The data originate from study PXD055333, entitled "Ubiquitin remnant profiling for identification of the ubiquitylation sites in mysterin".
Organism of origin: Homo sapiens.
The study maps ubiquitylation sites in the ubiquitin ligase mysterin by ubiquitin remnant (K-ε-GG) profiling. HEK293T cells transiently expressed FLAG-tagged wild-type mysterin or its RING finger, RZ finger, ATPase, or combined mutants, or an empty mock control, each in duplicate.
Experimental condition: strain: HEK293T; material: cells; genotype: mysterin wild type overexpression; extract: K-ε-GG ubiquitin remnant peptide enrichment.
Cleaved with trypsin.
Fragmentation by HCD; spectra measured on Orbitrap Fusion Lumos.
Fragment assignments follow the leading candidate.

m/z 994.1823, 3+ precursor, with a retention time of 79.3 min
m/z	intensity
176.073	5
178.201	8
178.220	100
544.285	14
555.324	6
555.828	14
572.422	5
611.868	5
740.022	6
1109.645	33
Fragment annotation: -
Rank 1: unidentified